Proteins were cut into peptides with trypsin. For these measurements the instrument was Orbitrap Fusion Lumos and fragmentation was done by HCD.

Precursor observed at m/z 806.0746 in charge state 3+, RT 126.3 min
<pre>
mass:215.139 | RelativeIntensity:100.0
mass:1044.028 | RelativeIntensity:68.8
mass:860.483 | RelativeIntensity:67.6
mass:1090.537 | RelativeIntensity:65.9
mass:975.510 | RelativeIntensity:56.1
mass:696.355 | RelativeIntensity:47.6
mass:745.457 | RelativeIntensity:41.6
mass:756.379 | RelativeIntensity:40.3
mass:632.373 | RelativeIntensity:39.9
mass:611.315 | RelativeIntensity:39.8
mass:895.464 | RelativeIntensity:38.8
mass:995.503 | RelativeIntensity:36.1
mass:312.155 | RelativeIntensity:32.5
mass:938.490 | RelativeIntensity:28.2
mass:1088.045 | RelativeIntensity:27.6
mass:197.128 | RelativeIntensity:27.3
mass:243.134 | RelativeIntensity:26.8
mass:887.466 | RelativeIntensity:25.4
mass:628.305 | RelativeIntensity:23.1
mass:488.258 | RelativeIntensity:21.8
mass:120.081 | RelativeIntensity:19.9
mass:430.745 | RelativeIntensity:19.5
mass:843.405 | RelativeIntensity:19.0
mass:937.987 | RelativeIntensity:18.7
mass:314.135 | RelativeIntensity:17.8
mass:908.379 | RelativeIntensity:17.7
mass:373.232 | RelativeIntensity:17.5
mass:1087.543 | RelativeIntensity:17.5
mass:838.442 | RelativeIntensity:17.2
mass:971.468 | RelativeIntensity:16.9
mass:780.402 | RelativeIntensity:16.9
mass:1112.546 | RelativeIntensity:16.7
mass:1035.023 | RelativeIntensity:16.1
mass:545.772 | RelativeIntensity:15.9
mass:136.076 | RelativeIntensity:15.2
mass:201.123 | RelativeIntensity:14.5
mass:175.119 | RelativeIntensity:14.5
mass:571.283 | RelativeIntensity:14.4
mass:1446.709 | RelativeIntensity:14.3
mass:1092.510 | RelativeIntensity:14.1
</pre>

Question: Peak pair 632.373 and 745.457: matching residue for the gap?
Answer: For a gap of 113.084, the match is leucine or isoleucine (L/I), with residue mass 113.084.

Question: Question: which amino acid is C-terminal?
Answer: K, lysine.

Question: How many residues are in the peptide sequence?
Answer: Number of residues: 21.

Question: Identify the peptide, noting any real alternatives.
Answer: EISPDTTLLDLQN[Deamidated]N[Deamidated]DISELRK
Assignment confidence: 0.99
Runners-up: -

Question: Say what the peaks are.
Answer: {"201.12": "int. IS", "215.14": "a2", "243.13": "b2", "312.16": "b3-H2O", "314.14": "int. PDT", "373.23": "y6++", "430.75": "y7++", "488.26": "y8++", "545.77": "y9++", "632.37": "y5", "696.36": "y18+++", "745.46": "y6", "780.40": "y13++", "860.48": "y7", "887.47": "y15++", "937.99": "y16++", "938.49": "y16++ 13C", "975.51": "y8", "995.50": "y17++", "1035.02": "y18-H2O++", "1044.03": "y18++", "1087.54": "y19++", "1088.05": "y19++ 13C", "1090.54": "y9", "1446.71": "y12"}